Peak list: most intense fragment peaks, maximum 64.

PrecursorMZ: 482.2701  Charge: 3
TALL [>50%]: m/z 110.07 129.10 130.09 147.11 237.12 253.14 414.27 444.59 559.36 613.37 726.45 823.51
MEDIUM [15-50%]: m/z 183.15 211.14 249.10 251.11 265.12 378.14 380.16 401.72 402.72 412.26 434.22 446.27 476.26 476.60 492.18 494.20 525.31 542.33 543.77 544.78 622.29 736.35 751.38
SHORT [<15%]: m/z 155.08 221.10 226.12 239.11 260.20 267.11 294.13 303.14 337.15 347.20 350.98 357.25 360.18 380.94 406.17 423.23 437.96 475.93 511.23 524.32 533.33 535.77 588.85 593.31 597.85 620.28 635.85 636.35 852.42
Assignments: 110.07 imm H, 129.10 y1-H2O+, 130.09 y1-NH3+, 147.11 y1+, 155.08 internal-GP, 183.15 internal-PL-CO, 211.14 internal-PL, 239.11 internal-HE-CO, 249.10 internal-HE-H2O, 251.11 b2+, 260.20 y2+, 267.11 internal-HE, 303.14 b5-NH3++, 357.25 y3+, 360.18 b6++, 380.16 b3+, 412.26 y8++, 414.27 y4+, 444.59 y12+++, 476.60 prec-NH3+++, 494.20 b4+, 525.31 y5-NH3+, 533.33 y10++, 535.77 b10-H2O++, 542.33 y5+, 544.78 b10++, 588.85 y11-H2O++, 593.31 b11++, 597.85 y11++, 613.37 y6+, 622.29 b5+, 726.45 y7+, 823.51 y8+
Proposed sequence: [Acetyl]-AHENKPLAQGPLK
Estimated probability: 0.99
PTMs: acetylation on the N-terminus
Elemental formula: C64H105N19O19
Calculated monoisotopic mass: 1443.7834 Da
Error: +3.5 ppm
Matched intensity: 64%
Cleavages seen: 12 of 12
Protein match: Cytosolic 5'-nucleotidase 1A (NT5C1A, Q9BXI3)
Residues: 239-251
Organism: Homo sapiens
Order not shown by the fragments: none

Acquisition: Species sampled: Homo sapiens. Protein cleavage by trypsin. Fragment ions were generated by HCD.